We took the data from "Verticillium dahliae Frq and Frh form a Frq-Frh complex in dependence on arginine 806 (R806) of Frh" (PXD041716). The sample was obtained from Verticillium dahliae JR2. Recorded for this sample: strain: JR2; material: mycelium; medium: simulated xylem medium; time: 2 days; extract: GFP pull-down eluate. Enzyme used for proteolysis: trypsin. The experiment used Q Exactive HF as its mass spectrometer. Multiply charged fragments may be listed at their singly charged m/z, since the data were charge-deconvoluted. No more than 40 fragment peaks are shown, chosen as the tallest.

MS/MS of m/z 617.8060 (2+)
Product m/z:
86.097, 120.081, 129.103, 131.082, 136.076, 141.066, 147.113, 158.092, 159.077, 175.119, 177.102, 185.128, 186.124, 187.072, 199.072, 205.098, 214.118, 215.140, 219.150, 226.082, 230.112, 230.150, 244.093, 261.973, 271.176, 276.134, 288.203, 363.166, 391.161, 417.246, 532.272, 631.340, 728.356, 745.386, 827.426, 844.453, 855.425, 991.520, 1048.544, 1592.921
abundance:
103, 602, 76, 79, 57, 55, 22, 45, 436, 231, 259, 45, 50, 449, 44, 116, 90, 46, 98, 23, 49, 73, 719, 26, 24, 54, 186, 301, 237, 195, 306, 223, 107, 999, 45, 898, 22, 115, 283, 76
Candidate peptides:
- DAGFVNVDELR, 99%
Mods: none; Chemical formula: C53H83N15O19; Monoisotopic mass: 1233.5990 Da; Precursor error: -1.2 ppm; Share of listed intensity explained: 90%; Backbone bonds with an ion: 9 of 10; Observed mass: 1233.597 Da; Order not fixed by the main ion series: D1-A2
Fragment matches: 86.097 L/I immonium, 120.081 F immonium, 158.092 y(1)-NH3, 159.077 a(2), 175.119 y(1), 177.102 int. GF-CO, 186.124 int. VN-CO, 187.072 b(2), 205.098 int. GF, 214.118 int. VN, 226.082 b(3)-H2O, 244.093 b(3), 271.176 y(2)-NH3, 276.134 int. AGF, 288.203 y(2), 363.166 a(4), 391.161 b(4), 417.246 y(3), 532.272 y(4), 631.340 y(5), 728.356 y(6)-NH3, 745.386 y(6), 827.426 y(7)-NH3, 844.453 y(7), 991.520 y(8), 1048.544 y(9)